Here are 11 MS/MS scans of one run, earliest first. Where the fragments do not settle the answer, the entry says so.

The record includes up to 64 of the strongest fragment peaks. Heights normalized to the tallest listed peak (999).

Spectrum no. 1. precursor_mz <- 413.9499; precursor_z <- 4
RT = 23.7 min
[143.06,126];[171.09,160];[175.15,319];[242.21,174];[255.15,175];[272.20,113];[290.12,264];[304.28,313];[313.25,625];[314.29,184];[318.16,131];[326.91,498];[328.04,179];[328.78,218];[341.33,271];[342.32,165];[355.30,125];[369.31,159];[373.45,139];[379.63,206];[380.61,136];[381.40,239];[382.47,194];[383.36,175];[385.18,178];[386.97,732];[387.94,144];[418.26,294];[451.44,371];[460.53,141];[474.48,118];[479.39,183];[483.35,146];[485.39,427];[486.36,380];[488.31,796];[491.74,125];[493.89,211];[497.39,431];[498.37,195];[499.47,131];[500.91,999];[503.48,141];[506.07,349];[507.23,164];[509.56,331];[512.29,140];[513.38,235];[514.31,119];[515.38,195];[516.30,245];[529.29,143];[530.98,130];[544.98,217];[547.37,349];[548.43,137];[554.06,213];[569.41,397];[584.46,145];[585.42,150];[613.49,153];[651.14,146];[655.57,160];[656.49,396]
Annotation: 175.15 -> y1, 272.20 -> y2-H2O, 290.12 -> y2, 418.26 -> y3, 451.44 -> y8^2+, 497.39 -> b9^2+, 500.91 -> y9^2+, 506.07 -> y13^3+, 516.30 -> b4, 529.29 -> y4-H2O, 547.37 -> y4, 548.43 -> y4 isotope, 554.06 -> b10^2+, 569.41 -> y10^2+, 651.14 -> y11^2+
Proposed peptide: HSQYHVDGS(-h2o)LEKDR
Reliability: outside chance, 35%
Also possible: HSQYHVD(-h2o)GSLEKDR [outside chance, 30%]; HSQYHVDGSLE(-h2o)KDR [outside chance, 15%]
Same sequence; the site is what is uncertain.
Neutral mass: 1651.770 Da

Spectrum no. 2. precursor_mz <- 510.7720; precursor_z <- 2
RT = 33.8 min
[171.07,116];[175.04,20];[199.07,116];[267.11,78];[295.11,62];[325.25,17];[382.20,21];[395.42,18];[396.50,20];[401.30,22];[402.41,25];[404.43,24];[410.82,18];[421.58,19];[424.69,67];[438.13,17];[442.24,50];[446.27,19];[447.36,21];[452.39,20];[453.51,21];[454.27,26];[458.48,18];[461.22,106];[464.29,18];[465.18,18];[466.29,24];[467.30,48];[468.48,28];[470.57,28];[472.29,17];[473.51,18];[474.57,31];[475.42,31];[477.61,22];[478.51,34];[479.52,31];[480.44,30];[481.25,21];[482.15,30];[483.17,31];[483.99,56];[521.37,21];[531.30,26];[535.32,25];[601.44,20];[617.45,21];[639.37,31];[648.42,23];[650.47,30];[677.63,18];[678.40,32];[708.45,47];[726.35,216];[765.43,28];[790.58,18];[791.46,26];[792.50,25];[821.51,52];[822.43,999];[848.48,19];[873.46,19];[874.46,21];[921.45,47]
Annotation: 171.07 -> a2, 199.07 -> b2, 461.22 -> y8^2+, 482.15 -> b5-H2O, 521.37 -> y4, 650.47 -> y5, 765.43 -> y6, 822.43 -> y7, 874.46 -> b8, 921.45 -> y8
Proposed peptide: VVGS(fo)EFVQK
Reliability: uncertain, 45%
Neutral mass: 1019.529 Da

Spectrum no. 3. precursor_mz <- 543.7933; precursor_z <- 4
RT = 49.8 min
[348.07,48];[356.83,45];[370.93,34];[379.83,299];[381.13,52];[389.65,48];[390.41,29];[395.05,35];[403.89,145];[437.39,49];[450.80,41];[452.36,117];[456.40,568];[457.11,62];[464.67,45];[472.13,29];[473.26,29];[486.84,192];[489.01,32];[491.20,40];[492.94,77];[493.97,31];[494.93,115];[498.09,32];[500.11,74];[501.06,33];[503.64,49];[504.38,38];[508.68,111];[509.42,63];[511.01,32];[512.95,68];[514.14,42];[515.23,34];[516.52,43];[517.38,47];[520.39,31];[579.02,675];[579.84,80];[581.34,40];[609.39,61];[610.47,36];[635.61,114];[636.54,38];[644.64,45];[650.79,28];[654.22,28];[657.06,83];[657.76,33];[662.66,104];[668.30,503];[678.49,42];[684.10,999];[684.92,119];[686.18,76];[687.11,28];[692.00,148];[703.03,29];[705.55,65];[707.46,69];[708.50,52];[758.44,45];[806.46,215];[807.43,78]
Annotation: 379.83 -> y6^2+, 403.89 -> b8^2+, 452.36 -> b9^2+, 456.40 -> y12^3+, 486.84 -> y8^2+, 508.68 -> b10^2+, 579.02 -> y10^2+, 635.61 -> y11^2+, 668.30 -> y18^3+, 678.49 -> b7, 684.10 -> y12^2+, 692.00 -> y19^3+, 758.44 -> y6, 806.46 -> b8, 807.43 -> b8 isotope
Proposed peptide: VAAGHELQPLAIVDQRPSS(fo)R
Reliability: uncertain, 45%
Also possible: VAAGHELQPLAIVDQRPS(fo)SR [uncertain, 45%]
Same sequence; the site is what is uncertain.
Neutral mass: 2171.144 Da

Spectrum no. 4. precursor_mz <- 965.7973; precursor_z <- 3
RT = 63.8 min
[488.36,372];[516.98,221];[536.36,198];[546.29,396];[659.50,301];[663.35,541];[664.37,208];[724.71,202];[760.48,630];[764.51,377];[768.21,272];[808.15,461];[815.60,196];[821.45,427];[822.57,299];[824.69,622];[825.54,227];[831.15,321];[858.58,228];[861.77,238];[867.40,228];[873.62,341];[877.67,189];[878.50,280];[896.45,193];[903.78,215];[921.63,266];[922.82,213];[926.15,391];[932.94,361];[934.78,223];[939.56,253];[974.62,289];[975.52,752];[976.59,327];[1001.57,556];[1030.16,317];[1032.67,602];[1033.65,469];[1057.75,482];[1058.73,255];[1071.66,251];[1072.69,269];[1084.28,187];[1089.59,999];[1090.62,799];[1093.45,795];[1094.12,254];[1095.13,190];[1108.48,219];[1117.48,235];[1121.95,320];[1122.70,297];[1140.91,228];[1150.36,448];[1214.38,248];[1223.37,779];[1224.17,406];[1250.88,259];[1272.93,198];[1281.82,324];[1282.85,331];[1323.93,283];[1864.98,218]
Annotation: 488.36 -> y13^2+, 516.98 -> y14^2+, 536.36 -> y15-H2O^2+, 659.50 -> y17^2+, 663.35 -> y9, 664.37 -> y9 isotope, 764.51 -> y10, 808.15 -> y20^2+, 821.45 -> y11, 877.67 -> b8-H2O, 878.50 -> y12, 932.94 -> b17^2+, 975.52 -> y13, 976.59 -> y13 isotope, 1032.67 -> y14, 1033.65 -> y14 isotope, 1057.75 -> y24^2+, 1084.28 -> y25-H2O^2+, 1089.59 -> y15, 1090.62 -> y15 isotope, 1093.45 -> y25^2+, 1117.48 -> b22^2+, 1214.38 -> y27-H2O^2+, 1223.37 -> y27^2+, 1272.93 -> y28^2+, 1281.82 -> b11
Proposed peptide: YSTVFLALDRDPAES(fo)IGGPGGTGGGGSGGSK
Reliability: outside chance, 35%
Neutral mass: 2894.370 Da

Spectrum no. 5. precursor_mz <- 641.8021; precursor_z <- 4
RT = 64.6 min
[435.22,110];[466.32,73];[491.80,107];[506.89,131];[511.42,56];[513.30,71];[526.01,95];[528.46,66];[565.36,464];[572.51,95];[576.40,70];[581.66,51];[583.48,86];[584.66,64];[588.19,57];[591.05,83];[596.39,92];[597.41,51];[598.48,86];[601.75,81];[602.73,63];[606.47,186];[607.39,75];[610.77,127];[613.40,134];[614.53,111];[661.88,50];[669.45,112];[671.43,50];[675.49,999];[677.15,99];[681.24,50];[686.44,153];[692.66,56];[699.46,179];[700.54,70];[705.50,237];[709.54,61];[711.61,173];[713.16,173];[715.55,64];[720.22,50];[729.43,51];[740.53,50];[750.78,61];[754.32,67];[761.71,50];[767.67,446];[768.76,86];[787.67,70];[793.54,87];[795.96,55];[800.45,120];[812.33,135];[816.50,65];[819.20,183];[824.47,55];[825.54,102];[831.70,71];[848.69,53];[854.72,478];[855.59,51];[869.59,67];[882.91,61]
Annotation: 491.80 -> y8^2+, 565.36 -> y9^2+, 572.51 -> y5, 671.43 -> b6, 686.44 -> y11^2+, 767.67 -> y12^2+, 800.45 -> b7, 825.54 -> y13^2+
Proposed peptide: ADARQEEDS(fo)YEIFIC(cam)HANVIR
Reliability: favoured, 75%
Also possible: (fo)-ADARQEEDSYEIFIC(cam)HANVIR [outside chance, 10%]
Same sequence; the site is what is uncertain.
Neutral mass: 2563.179 Da

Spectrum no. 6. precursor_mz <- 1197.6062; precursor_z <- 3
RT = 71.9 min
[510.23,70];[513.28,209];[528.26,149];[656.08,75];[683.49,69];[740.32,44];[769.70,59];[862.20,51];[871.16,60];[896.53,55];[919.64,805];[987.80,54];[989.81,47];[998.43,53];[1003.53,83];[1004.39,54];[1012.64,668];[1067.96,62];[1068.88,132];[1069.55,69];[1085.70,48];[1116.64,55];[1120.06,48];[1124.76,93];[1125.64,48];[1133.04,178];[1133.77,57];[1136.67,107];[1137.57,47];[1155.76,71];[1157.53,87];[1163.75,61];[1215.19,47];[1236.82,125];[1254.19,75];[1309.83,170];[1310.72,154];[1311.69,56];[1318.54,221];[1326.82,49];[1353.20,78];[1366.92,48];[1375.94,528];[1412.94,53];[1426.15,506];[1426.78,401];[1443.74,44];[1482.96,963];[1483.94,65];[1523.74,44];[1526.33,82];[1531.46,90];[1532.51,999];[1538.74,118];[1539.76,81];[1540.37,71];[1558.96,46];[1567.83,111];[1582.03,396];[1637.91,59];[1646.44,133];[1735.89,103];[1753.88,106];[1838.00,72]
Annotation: 510.23 -> b6-H2O, 513.28 -> y5, 528.26 -> b6, 656.08 -> y13^2+, 683.49 -> y7, 740.32 -> b8, 871.16 -> y17^2+, 919.64 -> y18^2+, 998.43 -> y10, 1003.53 -> y19-H2O^2+, 1012.64 -> y19^2+, 1068.88 -> y20^2+, 1133.04 -> y21^2+, 1318.54 -> y24^2+, 1326.82 -> b13, 1375.94 -> y25^2+, 1426.15 -> y26^2+, 1482.96 -> y27^2+, 1532.51 -> y28^2+, 1538.74 -> y15, 1567.83 -> b15, 1582.03 -> y29^2+, 1735.89 -> b16-H2O, 1753.88 -> b16, 1838.00 -> y18
Proposed peptide: TAGAQVVLTDQELQLWPSDLDKPSAS(fo)EGLPPGSR
Reliability: uncertain, 60%
Also possible: TAGAQVVLTDQELQLWPSDLDKPS(fo)ASEGLPPGSR [outside chance, 15%]; TAGAQVVLTDQELQLWPS(fo)DLDKPSASEGLPPGSR [outside chance, 10%]
Same sequence; the site is what is uncertain.
Neutral mass: 3589.797 Da

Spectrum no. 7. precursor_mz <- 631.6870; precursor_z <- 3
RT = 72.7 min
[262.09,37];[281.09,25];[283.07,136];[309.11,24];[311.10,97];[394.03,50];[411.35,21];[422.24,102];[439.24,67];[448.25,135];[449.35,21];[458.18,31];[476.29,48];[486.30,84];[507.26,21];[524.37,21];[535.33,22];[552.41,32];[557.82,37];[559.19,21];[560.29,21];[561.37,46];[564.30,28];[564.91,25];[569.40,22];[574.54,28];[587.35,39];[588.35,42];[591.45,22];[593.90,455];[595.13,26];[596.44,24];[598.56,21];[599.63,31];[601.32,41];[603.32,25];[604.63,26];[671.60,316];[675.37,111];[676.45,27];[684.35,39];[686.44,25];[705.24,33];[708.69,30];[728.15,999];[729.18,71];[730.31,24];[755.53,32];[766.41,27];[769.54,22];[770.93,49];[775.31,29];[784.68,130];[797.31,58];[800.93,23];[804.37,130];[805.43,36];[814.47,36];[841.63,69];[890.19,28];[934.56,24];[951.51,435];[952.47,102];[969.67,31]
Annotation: 309.11 -> b4-NH3, 422.24 -> b5-NH3, 439.24 -> b5, 448.25 -> y12^3+, 486.30 -> y4, 535.33 -> b6-NH3, 552.41 -> b6, 564.30 -> y10^2+, 593.90 -> y16^3+, 601.32 -> y5, 671.60 -> y12^2+, 728.15 -> y13^2+, 766.41 -> b8, 784.68 -> y14^2+, 841.63 -> y15^2+
Proposed peptide: GGPNIITLADIVKDPVS(fo)R
Reliability: favoured, 75%
Neutral mass: 1892.039 Da

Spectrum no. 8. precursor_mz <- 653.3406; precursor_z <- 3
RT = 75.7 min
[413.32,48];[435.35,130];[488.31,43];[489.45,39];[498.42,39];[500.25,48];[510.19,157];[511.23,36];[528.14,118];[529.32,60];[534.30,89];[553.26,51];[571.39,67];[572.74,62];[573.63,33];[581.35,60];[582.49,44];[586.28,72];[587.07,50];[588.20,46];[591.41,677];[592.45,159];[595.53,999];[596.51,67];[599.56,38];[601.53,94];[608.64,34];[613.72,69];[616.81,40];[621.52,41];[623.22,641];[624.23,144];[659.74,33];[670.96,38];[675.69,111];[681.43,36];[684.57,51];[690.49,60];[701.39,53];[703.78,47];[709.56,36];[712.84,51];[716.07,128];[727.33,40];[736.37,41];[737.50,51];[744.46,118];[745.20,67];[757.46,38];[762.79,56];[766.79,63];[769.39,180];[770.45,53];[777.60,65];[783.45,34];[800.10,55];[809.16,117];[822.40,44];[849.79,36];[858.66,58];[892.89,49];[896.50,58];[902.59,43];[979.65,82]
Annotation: 435.35 -> y3, 510.19 -> b4-H2O, 528.14 -> b4, 534.30 -> y4, 591.41 -> y5, 592.45 -> y5 isotope, 595.53 -> y11^2+, 623.22 -> b5-H2O, 624.23 -> b5-H2O isotope, 690.49 -> y6, 716.07 -> y13^2+, 769.39 -> b6, 770.45 -> b6 isotope, 777.60 -> y7, 979.65 -> y9 or b8
Proposed peptide: C(triox)QFTLKPISDSVGVFLR
Reliability: probable, 85%
Calculated mass: 1956.9979 Da | Matched intensity: 59% | Neutral mass: 1957.000 Da

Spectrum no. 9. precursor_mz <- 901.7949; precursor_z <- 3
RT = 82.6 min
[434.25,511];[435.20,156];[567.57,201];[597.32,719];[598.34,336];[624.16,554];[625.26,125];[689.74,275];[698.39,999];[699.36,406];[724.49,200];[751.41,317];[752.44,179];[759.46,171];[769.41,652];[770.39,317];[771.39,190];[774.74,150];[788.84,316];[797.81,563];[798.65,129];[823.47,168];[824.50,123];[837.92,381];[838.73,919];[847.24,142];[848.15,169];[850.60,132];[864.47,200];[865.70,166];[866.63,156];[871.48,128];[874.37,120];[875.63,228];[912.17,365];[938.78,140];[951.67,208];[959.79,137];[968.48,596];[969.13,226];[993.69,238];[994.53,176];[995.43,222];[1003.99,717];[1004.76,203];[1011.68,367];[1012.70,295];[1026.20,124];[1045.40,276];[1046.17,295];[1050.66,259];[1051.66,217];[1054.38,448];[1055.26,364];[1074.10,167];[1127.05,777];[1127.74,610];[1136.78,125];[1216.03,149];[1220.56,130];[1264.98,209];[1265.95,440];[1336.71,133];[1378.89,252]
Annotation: 434.25 -> y3, 435.20 -> y3 isotope, 597.32 -> y4, 598.34 -> y4 isotope, 689.74 -> b13^2+, 698.39 -> y5, 699.36 -> y5 isotope, 724.49 -> b7, 769.41 -> y6, 770.39 -> y6 isotope, 797.81 -> b15^2+, 823.47 -> b8, 837.92 -> b16-H2O^2+, 847.24 -> b16^2+, 864.47 -> y7-H2O, 968.48 -> b18^2+, 1003.99 -> b19^2+, 1011.68 -> y8, 1012.70 -> y8 isotope, 1050.66 -> b10, 1051.66 -> b10 isotope, 1054.38 -> b20^2+
Proposed peptide: (fo)-GTETHGLVQVTLLDTVELATYC(cam)VR
Reliability: uncertain, 55%
Also possible: GT(fo)ETHGLVQVTLLDTVELATYC(cam)VR [outside chance, 10%]; GTET(fo)HGLVQVTLLDTVELATYC(cam)VR [outside chance, 10%]
Same sequence; the site is what is uncertain.
Neutral mass: 2702.363 Da

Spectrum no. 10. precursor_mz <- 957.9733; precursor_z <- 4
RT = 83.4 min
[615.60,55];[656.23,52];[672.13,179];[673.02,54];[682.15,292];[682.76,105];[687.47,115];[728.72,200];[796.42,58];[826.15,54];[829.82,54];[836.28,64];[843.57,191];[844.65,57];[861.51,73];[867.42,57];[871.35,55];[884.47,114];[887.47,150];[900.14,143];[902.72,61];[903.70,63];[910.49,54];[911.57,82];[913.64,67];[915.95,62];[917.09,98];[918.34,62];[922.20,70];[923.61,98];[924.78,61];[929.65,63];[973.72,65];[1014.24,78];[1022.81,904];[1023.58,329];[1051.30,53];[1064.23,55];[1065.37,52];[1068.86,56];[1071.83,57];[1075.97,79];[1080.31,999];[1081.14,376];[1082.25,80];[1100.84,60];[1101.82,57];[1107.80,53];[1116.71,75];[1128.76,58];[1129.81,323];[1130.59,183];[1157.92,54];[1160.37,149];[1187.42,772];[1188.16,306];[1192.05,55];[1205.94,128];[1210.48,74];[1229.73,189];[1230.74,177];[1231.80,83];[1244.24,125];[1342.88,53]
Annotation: 672.13 -> b12^2+, 687.47 -> b6, 843.57 -> y7-H2O, 844.65 -> y7-H2O isotope, 861.51 -> y7, 917.09 -> y16^2+, 1022.81 -> y18^2+, 1080.31 -> y19^2+, 1129.81 -> y20^2+, 1187.42 -> y21^2+, 1205.94 -> y32^3+, 1229.73 -> b11, 1230.74 -> b11 isotope, 1244.24 -> y22^2+, 1342.88 -> b12
Proposed peptide: TLPYLVSNVIELLDVDPN(deam)DQEEDGANIDLDSQRK
Reliability: uncertain, 45%
Also possible: TLPYLVSNVIELLDVDPNDQEEDGAN(deam)IDLDSQRK [outside chance, 25%]; TLPYLVSNVIELLDVDPNDQ(deam)EEDGANIDLDSQRK [outside chance, 10%]
Same sequence; the site is what is uncertain.
Neutral mass: 3827.864 Da

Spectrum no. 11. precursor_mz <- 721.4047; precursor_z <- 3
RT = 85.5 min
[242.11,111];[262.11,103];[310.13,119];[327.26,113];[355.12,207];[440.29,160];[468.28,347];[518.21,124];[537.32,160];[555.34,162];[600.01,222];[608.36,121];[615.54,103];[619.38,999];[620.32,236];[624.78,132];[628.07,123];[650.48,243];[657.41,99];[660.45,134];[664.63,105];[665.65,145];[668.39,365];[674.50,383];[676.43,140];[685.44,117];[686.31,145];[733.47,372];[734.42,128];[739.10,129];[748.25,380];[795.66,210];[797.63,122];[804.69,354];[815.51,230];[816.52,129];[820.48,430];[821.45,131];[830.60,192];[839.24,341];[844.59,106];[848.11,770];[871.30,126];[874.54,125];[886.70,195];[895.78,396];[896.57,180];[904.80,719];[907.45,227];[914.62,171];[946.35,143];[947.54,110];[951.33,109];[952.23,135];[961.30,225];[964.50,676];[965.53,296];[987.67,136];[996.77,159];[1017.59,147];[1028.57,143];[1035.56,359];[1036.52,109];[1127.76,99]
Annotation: 242.11 -> b3, 262.11 -> y2, 327.26 -> a4, 440.29 -> a5, 468.28 -> b5, 518.21 -> y10^2+, 537.32 -> b6-H2O, 555.34 -> b6, 600.01 -> b12^2+, 619.38 -> y5, 620.32 -> y5 isotope, 624.78 -> y12^2+, 668.39 -> b7, 674.50 -> y13^2+, 733.47 -> y6, 734.42 -> y6 isotope, 748.25 -> y14^2+, 804.69 -> y15^2+, 815.51 -> b8, 816.52 -> b8 isotope, 820.48 -> y7, 821.45 -> y7 isotope, 848.11 -> y16^2+, 904.80 -> y17^2+, 907.45 -> y8, 914.62 -> b9, 951.33 -> b19^2+, 961.30 -> y18^2+, 964.50 -> y9, 965.53 -> y9 isotope, 996.77 -> y19^2+, 1028.57 -> b10, 1035.56 -> y10, 1036.52 -> y10 isotope, 1127.76 -> b11
Proposed peptide: GLAILSLFVNVAGSSNPFLSR
Reliability: secure, 99%
Calculated mass: 2161.1895 Da | Matched intensity: 68% | Neutral mass: 2161.192 Da

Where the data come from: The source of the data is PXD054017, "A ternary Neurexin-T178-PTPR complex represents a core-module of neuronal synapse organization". The study's record names Mus musculus and Rattus norvegicus. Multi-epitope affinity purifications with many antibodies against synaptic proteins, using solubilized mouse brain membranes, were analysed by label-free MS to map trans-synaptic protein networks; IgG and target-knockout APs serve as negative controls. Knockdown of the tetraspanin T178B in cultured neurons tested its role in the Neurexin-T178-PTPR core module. Recorded for this sample: material: brain membrane fraction; treatment: affinity purification with anti-NRX1-3; method: Orbitrap Elite, CID top10. The enzyme used for digestion was trypsin. Note that fragmentation was by CID. The fragment scans are low resolution (about ±0.5 m/z).